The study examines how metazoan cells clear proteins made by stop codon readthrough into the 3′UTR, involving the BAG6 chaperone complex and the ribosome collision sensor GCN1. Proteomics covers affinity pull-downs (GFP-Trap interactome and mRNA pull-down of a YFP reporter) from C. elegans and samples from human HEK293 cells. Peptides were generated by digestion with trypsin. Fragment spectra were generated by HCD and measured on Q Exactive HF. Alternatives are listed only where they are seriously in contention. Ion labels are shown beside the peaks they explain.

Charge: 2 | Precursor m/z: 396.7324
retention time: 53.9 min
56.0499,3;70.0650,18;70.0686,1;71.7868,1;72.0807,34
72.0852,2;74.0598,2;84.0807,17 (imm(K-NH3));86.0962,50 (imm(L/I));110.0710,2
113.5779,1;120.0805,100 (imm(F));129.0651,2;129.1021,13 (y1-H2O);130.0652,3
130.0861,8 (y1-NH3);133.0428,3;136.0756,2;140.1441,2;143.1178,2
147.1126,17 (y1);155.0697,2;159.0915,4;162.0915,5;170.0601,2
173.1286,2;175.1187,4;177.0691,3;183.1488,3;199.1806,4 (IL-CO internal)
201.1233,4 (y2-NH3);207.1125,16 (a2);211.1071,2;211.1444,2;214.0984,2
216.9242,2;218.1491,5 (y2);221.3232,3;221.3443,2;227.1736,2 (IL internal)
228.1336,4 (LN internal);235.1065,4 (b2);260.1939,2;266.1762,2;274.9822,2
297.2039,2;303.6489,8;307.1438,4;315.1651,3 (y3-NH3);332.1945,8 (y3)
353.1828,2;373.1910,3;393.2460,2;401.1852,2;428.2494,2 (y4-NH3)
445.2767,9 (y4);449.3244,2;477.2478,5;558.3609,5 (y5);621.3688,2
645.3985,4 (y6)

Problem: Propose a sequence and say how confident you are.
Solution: FSILNAK [0.98]